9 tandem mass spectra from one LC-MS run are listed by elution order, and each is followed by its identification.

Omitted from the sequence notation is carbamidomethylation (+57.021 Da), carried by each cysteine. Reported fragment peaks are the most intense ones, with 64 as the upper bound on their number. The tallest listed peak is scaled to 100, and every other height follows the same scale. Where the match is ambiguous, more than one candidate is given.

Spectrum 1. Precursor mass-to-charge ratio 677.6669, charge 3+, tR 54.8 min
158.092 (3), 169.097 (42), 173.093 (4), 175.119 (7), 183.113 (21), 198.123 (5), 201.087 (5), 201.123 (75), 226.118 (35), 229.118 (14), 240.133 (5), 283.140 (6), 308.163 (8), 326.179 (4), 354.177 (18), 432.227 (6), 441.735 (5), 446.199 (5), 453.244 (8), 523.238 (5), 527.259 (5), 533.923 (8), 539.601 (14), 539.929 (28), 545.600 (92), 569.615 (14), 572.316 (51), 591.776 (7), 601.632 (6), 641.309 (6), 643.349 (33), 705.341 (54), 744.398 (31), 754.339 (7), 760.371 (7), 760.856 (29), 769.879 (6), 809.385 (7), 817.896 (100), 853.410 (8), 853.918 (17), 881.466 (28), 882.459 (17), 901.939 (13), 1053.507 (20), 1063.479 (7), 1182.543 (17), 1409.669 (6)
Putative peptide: EVPAPQGAVEGDHTAPTQAR
Confidence: very strong
Intensity explained: 72%
Measured neutral mass: 2029.979 Da
Explained peaks:
175.119: y1 +R
572.316: y5
643.349: y6 +A
744.398: y7 +T
881.466: y8 +H
1053.507: y10 +GD
527.259: y10^2
1182.543: y11 +E
591.776: y11^2
641.309: y12^2 +V
1409.669: y14 +GA
705.341: y14^2
817.896: y16^2 +PQ
853.410: y17^2 +A
901.939: y18^2 +P
601.632: y18^3
229.118: b2 +EV
158.092: y1-NH3
432.227: y8-H2O^2
760.371: y15-H2O^2
760.856: y15-NH3^2
809.385: y16-NH3^2
308.163: b3-H2O
201.123: a2
169.097: internal-PA
173.093: internal-TA
198.123: internal-PQ-CO
226.118: internal-PQ
283.140: internal-PQG
354.177: internal-APQG
453.244: internal-PQGAV

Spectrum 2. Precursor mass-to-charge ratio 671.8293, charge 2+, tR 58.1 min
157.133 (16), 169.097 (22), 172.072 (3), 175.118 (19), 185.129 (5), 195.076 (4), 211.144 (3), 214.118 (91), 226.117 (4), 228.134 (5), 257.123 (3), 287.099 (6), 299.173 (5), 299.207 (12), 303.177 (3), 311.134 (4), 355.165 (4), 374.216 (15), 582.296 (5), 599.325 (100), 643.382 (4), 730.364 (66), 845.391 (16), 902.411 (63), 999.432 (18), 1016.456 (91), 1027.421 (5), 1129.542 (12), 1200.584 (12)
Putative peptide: AAALNGDMPQAQR
Confidence: very strong
Intensity explained: 90%
Measured neutral mass: 1341.644 Da
Explained peaks:
175.118: y1 +R
303.177: y2 +Q
374.216: y3 +A
599.325: y5 +PQ
730.364: y6 +M
845.391: y7 +D
902.411: y8 +G
1016.456: y9 +N
1129.542: y10 +L
1200.584: y11 +A
214.118: b3 +AAA
582.296: y5-NH3
999.432: y9-NH3
157.133: internal-AL-CO
172.072: internal-NG
185.129: internal-AL
226.117: internal-PQ
228.134: internal-LN
287.099: internal-NGD
299.173: internal-ALN

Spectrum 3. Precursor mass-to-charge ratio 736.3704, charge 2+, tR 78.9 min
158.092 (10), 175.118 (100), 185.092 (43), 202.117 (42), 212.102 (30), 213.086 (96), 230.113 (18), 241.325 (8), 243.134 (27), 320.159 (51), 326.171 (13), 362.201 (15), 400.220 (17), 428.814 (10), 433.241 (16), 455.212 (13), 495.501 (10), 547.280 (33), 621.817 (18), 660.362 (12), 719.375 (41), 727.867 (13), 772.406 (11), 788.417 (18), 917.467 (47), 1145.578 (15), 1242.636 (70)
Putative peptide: QTPDLEQLNASQK
Confidence: very strong
Intensity explained: 62%
Measured neutral mass: 1470.726 Da
Explained peaks:
362.201: y3 +SQK
433.241: y4 +A
547.280: y5 +N
660.362: y6 +L
788.417: y7 +Q
917.467: y8 +E
1145.578: y10 +DL
1242.636: y11 +P
621.817: y11^2
230.113: b2 +QT
212.102: b2-H2O
213.086: b2-NH3
202.117: a2
727.867: precursor-NH3^2
243.134: internal-LE
326.171: internal-PDL
455.212: internal-PDLE

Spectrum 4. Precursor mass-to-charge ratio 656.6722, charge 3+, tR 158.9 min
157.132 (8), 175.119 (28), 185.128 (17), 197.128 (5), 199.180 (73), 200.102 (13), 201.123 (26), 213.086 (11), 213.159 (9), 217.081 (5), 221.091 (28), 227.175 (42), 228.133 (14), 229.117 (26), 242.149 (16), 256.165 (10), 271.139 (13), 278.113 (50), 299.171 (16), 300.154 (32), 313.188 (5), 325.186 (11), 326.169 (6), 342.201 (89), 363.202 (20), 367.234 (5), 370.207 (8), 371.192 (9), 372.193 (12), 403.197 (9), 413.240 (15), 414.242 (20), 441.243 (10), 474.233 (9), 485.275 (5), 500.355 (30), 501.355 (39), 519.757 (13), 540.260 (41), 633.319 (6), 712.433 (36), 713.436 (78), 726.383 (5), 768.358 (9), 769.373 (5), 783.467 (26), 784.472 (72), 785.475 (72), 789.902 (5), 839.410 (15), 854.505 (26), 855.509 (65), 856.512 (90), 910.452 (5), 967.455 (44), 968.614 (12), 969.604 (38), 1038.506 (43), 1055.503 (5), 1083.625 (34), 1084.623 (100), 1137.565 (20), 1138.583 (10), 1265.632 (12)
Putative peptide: YGGLGALAGAVAGAAIDHNNR
Confidence: very strong
Intensity explained: 16%
Measured neutral mass: 1966.995 Da
Explained peaks:
175.119: y1 +R
540.260: y4 +HNN
839.410: y7 +AID
910.452: y8 +A
1038.506: y10 +AG
519.757: y10^2
1137.565: y11 +V
1265.632: y13 +GA
633.319: y13^2
221.091: b2 +YG
278.113: b3 +G

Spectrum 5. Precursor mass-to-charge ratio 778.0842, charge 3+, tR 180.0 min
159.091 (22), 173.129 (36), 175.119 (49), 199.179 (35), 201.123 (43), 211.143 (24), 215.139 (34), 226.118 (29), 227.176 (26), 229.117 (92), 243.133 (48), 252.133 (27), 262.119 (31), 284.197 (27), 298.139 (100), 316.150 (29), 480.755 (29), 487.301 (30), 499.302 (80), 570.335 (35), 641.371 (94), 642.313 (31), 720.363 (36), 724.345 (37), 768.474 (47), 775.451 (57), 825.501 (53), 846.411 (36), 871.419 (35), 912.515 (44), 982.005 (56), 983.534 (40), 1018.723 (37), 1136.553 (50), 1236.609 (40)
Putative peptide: GREFLENYGVAIASGPLAGLAAR
Confidence: strong
Intensity explained: 20%
Measured neutral mass: 2331.231 Da
Explained peaks:
175.119: y1 +R
487.301: y5
768.474: y8 +PLA
825.501: y9 +G
912.515: y10 +S
846.411: b7
1236.609: b11
Probable co-eluting peptide: LDSLFNFVDFHQDDAAPAGVR [z=3] - b2 229.117, b3 316.150, y5 499.302, y6 570.335, y7 641.371, y11 1136.553

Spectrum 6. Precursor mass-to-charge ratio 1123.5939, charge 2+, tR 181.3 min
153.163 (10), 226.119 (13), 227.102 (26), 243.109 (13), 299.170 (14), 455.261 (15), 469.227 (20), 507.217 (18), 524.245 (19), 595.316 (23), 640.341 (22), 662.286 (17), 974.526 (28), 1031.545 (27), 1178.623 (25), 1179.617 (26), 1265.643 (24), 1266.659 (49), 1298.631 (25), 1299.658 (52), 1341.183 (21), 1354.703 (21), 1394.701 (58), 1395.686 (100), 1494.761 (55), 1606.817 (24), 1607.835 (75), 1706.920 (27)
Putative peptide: LGQNQVLVESFGPQAAELFAK
Confidence: strong
Intensity explained: 33%
Measured neutral mass: 2245.173 Da
Explained peaks:
974.526: y9
1031.545: y10 +G
1178.623: y11 +F
1265.643: y12 +S
1394.701: y13 +E
1606.817: y15 +LV
299.170: b3 +LGQ
640.341: b6 +NQV
524.245: b5-NH3
455.261: internal-NQVL
1179.617: y11 iso1

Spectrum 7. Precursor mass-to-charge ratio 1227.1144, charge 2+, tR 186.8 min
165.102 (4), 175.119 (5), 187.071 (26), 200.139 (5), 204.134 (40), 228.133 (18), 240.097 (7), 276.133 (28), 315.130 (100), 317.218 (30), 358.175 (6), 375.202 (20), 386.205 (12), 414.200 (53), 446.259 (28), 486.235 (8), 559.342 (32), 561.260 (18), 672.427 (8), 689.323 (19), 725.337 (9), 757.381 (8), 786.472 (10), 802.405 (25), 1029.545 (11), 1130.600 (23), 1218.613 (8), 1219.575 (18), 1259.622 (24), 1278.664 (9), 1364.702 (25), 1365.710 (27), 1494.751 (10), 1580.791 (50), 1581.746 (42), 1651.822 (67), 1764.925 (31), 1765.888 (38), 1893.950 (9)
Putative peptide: GEQVFQIASESFTNENLLELGK
Confidence: very strong
Intensity explained: 78%
Measured neutral mass: 2452.214 Da
Explained peaks:
204.134: y2 +GK
317.218: y3 +L
446.259: y4 +E
559.342: y5 +L
672.427: y6 +L
786.472: y7 +N
1029.545: y9 +NE
1130.600: y10 +T
1364.702: y12 +SF
1580.791: y14 +SE
1651.822: y15 +A
1764.925: y16 +I
187.071: b2 +GE
315.130: b3 +Q
414.200: b4 +V
561.260: b5 +F
689.323: b6 +Q
802.405: b7 +I
386.205: a4
1218.613: precursor-NH3^2
200.139: internal-QV-CO
228.133: internal-QV
276.133: internal-FQ
375.202: internal-QVF
1365.710: y12 iso1

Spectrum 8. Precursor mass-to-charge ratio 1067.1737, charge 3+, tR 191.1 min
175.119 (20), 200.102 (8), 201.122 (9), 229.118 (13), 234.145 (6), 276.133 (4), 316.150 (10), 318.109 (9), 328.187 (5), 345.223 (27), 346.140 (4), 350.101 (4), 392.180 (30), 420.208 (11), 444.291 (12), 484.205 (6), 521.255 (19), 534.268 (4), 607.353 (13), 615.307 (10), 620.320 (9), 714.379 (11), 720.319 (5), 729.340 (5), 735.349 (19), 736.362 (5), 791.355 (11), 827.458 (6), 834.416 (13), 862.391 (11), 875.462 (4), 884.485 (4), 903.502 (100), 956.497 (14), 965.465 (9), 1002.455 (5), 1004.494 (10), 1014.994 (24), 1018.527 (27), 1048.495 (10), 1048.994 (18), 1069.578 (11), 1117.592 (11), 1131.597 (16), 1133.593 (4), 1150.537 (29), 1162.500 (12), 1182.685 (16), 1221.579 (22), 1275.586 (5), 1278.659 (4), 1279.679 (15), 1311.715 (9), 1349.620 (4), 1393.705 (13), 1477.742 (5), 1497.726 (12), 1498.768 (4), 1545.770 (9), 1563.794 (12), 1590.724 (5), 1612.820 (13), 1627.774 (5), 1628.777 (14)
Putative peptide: LGEEQYAAGDQITVDLFQAGQMVDVTGESK
Confidence: very strong
Intensity explained: 27%
Measured neutral mass: 3198.499 Da
Explained peaks:
234.145: y2 +SK
420.208: y4 +GE
521.255: y5 +T
620.320: y6 +V
735.349: y7 +D
834.416: y8 +V
965.465: y9 +M
1150.537: y11 +GQ
1221.579: y12 +A
1349.620: y13 +Q
720.319: b6
791.355: b7 +A
862.391: b8 +A
1162.500: b11 +GDQ
1275.586: b12 +I
1590.724: b15 +TVD
200.102: internal-AAG
316.150: internal-TVD
328.187: internal-VDL
346.140: internal-MVD

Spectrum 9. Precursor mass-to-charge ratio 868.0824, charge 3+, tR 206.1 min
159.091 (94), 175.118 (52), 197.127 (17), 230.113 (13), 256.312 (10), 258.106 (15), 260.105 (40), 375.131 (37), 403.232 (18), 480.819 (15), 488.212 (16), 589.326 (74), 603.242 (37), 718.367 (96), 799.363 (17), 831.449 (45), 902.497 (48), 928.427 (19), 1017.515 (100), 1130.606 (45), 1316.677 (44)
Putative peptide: MQDLDPVETQEWLDALESVLDR
Confidence: very strong
Intensity explained: 95%
Measured neutral mass: 2601.225 Da
Explained peaks:
175.118: y1 +R
403.232: y3 +LD
589.326: y5 +SV
718.367: y6 +E
831.449: y7 +L
902.497: y8 +A
1017.515: y9 +D
1130.606: y10 +L
1316.677: y11 +W
260.105: b2 +MQ
375.131: b3 +D
488.212: b4 +L
603.242: b5 +D
799.363: b7 +PV
197.127: internal-PV
230.113: internal-TQ
258.106: internal-QE
159.091: imm(W)

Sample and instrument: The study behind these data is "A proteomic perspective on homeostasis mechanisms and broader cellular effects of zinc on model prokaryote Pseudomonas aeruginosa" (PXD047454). Sample source (organism): Pseudomonas aeruginosa PAO1. Sample conditions: material: cells; medium: M9 minimal medium; time: 16 h (mid-log phase). Cleaved with trypsin. Data were collected on Q Exactive.